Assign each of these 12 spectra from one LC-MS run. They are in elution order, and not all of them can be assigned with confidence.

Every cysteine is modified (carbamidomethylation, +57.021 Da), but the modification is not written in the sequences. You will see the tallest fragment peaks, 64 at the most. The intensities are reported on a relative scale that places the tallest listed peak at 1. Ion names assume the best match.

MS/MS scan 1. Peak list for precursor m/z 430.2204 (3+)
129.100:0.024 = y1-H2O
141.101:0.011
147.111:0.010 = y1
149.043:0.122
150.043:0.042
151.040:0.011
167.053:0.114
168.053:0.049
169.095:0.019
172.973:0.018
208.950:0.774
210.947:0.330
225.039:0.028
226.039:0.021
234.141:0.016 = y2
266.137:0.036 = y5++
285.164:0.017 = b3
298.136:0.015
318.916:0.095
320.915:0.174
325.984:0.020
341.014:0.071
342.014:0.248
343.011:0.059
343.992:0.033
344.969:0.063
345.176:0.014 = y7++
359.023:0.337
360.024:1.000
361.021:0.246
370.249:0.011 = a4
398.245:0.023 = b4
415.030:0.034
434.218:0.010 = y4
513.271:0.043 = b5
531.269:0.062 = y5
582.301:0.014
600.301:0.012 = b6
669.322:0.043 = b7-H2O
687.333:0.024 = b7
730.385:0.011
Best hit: RGAIDSSAPAESK
Estimated probability: 0.90

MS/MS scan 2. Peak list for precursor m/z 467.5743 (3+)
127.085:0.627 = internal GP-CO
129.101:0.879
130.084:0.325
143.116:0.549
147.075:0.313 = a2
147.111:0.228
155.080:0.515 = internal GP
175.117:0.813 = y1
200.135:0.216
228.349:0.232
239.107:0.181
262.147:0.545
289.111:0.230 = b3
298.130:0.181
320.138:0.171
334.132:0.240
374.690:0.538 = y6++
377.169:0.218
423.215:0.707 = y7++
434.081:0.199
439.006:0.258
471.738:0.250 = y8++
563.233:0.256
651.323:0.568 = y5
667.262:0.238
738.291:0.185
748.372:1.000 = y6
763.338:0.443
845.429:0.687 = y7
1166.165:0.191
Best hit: SSNIGPPPPNQHR
Estimated probability: 0.90

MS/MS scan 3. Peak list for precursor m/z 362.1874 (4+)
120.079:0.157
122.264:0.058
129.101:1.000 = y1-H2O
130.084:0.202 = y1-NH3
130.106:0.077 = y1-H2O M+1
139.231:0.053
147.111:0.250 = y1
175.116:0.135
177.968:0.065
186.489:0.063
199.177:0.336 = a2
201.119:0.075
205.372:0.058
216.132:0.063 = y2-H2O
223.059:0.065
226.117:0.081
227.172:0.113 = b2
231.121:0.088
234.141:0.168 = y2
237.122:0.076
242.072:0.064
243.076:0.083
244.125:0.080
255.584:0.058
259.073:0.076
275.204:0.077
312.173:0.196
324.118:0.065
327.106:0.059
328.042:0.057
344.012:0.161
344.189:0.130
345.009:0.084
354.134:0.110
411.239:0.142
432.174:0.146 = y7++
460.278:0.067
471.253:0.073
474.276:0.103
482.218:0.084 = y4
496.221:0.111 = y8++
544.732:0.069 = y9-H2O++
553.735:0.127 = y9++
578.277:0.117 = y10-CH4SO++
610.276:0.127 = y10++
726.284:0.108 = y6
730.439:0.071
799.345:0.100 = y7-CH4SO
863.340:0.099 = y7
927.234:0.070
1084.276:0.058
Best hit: IILDKHEDTM(+15.99)SK
Estimated probability: 0.99

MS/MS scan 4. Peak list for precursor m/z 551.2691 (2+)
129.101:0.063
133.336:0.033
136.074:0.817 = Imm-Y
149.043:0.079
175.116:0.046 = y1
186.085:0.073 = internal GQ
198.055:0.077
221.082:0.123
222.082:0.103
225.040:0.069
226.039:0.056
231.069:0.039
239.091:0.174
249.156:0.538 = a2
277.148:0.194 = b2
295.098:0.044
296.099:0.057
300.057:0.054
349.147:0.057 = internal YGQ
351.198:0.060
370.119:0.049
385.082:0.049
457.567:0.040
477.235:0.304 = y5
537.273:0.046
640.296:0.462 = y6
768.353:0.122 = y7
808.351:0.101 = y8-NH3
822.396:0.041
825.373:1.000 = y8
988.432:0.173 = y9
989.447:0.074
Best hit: LYGQYGSTGR
Estimated probability: 0.99

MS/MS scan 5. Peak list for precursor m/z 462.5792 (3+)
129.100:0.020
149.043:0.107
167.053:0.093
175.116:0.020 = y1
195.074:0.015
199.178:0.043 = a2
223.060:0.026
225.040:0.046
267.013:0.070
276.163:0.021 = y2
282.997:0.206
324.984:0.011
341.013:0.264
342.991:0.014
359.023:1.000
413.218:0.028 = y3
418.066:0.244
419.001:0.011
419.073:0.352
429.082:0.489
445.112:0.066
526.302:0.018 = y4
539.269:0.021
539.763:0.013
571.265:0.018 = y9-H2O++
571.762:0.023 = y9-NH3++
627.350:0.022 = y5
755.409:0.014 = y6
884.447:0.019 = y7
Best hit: LLQM(+15.99)EQTLHTR
Estimated probability: 0.90

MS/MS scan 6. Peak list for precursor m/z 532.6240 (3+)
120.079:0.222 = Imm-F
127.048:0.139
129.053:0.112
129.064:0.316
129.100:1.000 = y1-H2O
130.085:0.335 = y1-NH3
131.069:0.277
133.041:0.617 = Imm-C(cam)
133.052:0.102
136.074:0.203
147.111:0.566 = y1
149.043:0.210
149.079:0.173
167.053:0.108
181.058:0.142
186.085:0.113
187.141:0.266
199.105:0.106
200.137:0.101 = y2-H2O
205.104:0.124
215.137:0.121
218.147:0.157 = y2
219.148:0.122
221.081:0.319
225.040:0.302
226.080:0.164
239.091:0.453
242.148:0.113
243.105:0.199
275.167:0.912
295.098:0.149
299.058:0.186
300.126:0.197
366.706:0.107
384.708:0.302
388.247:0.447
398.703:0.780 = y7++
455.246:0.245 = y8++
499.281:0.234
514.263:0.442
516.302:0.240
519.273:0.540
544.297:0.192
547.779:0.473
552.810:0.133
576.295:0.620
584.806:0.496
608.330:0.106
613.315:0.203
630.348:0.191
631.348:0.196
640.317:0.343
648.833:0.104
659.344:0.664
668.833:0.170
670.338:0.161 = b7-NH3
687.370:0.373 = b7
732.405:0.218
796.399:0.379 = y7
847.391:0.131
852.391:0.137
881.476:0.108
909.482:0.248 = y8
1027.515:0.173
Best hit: KPLSSSSLFLCSAAK
Estimated probability: 0.90

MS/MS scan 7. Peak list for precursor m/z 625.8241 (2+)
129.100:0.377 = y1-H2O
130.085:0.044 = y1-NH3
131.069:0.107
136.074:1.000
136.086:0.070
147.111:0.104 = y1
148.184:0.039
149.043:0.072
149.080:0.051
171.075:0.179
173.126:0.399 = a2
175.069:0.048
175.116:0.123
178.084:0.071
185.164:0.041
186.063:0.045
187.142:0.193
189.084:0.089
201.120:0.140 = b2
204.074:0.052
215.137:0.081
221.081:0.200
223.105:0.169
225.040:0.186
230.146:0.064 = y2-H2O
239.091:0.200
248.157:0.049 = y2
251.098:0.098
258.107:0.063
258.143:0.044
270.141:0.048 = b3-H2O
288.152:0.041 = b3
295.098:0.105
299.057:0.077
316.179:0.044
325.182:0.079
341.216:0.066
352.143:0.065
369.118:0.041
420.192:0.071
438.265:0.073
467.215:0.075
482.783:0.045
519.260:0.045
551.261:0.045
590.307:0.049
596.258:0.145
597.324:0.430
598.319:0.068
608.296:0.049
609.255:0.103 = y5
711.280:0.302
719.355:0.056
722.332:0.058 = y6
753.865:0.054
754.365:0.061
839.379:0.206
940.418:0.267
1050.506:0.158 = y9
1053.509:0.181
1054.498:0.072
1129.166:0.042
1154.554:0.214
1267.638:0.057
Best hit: TVSLQLSCNTK
Estimated probability: 0.90

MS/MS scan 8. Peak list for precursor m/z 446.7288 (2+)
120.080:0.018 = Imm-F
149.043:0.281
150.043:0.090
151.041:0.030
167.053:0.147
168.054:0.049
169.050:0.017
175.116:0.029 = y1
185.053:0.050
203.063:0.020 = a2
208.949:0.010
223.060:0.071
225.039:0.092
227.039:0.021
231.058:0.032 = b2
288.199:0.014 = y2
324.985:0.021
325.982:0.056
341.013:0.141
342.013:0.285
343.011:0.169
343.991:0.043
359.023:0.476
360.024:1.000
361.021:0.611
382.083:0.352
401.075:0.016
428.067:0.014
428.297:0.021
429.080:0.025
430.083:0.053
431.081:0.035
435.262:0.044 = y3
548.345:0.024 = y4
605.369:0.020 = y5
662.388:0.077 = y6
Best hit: DDGGLFLR
Estimated probability: 0.90

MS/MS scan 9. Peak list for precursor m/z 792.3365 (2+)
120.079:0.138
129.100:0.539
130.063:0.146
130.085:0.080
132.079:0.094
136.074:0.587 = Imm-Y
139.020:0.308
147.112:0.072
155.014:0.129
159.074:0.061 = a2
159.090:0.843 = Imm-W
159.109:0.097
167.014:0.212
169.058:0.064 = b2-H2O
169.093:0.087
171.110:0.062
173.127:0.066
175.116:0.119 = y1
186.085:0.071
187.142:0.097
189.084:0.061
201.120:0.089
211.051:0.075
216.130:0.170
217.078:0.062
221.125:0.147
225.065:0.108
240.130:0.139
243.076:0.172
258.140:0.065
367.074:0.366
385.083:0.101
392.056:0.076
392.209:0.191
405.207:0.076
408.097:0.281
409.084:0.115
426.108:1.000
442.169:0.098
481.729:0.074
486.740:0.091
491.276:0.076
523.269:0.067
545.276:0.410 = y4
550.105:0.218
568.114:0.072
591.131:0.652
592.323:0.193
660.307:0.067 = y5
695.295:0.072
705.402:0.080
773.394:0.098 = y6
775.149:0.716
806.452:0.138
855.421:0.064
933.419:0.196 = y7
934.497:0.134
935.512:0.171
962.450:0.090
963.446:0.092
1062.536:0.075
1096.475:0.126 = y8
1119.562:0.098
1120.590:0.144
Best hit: EGDWYCLDPLCR
Estimated probability: 0.99

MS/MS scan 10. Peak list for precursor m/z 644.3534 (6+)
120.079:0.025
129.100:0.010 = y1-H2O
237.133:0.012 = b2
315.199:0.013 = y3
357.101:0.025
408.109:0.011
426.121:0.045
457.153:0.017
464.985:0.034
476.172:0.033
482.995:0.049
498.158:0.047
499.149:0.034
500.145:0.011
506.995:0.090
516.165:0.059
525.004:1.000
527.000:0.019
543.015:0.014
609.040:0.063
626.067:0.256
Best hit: VHTVLISTQHDETVTNDEIAADLKEHVIKPVIPAK
Estimated probability: 0.60

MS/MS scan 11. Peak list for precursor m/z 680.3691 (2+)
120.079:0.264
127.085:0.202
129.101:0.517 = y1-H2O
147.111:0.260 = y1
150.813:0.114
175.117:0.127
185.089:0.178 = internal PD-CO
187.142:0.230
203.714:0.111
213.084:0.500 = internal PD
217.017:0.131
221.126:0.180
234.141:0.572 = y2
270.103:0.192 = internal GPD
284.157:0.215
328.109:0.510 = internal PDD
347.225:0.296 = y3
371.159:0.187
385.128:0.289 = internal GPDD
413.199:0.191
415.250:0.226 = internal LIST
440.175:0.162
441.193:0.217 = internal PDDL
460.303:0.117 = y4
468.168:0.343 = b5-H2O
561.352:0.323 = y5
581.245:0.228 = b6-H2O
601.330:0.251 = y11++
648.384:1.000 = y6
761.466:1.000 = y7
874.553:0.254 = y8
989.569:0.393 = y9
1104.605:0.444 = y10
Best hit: TGPDDLISTLLSK
Estimated probability: 0.99

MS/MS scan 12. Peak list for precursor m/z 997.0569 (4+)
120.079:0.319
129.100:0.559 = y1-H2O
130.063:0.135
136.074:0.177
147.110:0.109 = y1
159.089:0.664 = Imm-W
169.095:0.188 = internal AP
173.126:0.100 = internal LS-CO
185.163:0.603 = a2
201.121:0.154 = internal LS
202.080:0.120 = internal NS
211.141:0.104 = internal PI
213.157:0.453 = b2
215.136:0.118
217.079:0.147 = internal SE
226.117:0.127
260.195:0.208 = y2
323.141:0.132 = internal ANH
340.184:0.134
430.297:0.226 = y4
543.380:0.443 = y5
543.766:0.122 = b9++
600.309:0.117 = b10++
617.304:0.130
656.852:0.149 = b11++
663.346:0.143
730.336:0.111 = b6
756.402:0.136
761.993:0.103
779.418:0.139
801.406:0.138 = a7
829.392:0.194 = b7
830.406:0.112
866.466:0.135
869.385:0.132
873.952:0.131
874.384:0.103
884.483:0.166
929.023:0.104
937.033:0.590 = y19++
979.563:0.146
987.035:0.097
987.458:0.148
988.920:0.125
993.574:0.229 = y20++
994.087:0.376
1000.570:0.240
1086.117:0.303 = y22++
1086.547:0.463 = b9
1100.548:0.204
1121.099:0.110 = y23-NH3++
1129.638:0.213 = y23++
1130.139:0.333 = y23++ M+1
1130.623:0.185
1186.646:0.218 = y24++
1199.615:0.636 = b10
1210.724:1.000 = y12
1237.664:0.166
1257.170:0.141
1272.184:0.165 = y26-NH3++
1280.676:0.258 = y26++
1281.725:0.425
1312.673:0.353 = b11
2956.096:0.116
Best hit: IVWDSEVKEIILSTNSGQIGVLANHAPIATAVDIGILK
Estimated probability: 0.90

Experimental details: Sample from Arabidopsis thaliana. Digested with trypsin. The instrument in this experiment was Orbitrap Exploris 480; ions were fragmented by HCD.